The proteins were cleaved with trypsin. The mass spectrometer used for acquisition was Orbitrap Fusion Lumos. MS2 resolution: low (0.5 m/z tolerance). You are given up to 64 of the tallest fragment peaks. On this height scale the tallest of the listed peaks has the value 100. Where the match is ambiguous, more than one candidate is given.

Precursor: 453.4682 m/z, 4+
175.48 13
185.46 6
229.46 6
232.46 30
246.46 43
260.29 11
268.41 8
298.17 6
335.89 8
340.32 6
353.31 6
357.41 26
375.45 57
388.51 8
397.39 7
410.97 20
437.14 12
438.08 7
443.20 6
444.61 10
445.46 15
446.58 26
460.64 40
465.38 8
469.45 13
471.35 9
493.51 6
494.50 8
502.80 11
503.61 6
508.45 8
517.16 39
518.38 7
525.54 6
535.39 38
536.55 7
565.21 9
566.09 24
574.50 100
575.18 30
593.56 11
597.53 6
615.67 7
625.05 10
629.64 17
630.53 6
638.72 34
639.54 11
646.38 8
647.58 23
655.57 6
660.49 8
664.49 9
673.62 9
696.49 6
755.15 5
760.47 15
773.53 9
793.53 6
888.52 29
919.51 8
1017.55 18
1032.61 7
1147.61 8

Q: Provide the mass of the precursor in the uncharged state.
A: The calculation (m/z − 1.00728) × 4 returns 1809.844 Da.

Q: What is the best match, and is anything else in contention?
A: C(+57.02)VKFREVLDEC(+57.02)EAR
Certainty: high
Not ruled out: none in contention

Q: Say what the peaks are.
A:
175.48  y1
229.46  y2-NH3
246.46  y2
260.29  b2
357.41  y3-H2O
375.45  y3
388.51  b3
410.97  b6²⁺
460.64  b7²⁺
517.16  b8²⁺
535.39  y4 or b4
574.50  b9²⁺
638.72  y10²⁺ or b10²⁺
646.38  y5-H2O
664.49  y5
673.62  b5-H2O
919.51  b7
1032.61  b8
1147.61  b9

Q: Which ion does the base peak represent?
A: The ion observed at m/z 574.50 is b9²⁺. It represents the first 9 residues (CVKFREVLD), charge 2+.

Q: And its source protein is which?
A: Cytochrome b-c1 complex subunit 6 (UQCRH, A0ABM5G7Q4), residues 40 to 53.

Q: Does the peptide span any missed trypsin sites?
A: The missed-cleavage count is 2, with no cut after K3 and R5.

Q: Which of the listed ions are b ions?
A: b2, b3, b6, b7, b8 and b9.